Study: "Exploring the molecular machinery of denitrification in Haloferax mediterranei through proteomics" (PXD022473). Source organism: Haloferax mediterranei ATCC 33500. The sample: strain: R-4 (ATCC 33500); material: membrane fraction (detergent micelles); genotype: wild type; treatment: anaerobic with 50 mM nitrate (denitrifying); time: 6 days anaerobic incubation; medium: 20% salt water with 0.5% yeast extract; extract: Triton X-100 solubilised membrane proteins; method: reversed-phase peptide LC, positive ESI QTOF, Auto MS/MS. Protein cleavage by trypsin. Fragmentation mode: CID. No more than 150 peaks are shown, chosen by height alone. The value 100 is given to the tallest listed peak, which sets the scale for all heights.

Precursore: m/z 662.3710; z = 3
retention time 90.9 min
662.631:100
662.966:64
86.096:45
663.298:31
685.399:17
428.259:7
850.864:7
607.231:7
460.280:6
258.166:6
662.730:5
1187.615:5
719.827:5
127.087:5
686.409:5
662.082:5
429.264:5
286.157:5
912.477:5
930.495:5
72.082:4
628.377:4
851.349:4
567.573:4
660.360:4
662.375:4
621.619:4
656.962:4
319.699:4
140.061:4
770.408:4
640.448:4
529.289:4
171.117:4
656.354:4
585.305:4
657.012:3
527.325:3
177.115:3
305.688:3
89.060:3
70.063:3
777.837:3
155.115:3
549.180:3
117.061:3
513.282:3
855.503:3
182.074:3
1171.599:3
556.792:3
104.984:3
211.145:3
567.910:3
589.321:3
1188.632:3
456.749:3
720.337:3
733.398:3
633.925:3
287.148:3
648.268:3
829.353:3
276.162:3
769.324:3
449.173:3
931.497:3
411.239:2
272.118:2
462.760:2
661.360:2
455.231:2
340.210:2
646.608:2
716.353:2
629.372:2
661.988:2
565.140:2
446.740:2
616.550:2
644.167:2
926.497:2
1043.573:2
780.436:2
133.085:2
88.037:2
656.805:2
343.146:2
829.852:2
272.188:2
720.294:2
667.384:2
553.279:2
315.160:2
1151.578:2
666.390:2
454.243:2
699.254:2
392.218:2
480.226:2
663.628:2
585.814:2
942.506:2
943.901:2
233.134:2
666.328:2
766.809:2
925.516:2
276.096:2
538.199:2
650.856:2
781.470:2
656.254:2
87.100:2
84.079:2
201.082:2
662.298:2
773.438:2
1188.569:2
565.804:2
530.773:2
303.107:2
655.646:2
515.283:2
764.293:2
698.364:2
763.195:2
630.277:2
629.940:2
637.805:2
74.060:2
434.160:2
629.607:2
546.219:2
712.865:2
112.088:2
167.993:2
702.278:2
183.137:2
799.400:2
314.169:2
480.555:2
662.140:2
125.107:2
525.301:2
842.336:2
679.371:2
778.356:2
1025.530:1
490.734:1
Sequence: LPIQDVYTISGIGTVPVGR 0.60 / IPIQDVYTISGIGTVPVGR 0.35
Precursor neutral mass: 1984.091 Da
Marked peaks, taking the likeliest candidate: 428.26 y4, 527.33 y5, 628.38 y6, 685.40 y7, 855.50 y9, 660.36 y13(2+), 211.15 b2, 666.39 b6, 930.50 b8, 1043.57 b9, 1187.62 b11, 411.24 y4-NH3, 305.69 y6-H2O(2+), 667.38 y7-H2O, 781.47 y8-NH3, 925.52 y10-NH3, 462.76 y10-H2O(2+), 912.48 b8-H2O, 662.38 precursor(3+), 70.06 imm. P, 72.08 imm. V, 74.06 imm. T, 86.10 imm. L/I, 112.09 imm. R-NH3, 87.10 imm. L/I+i, 931.50 b8+i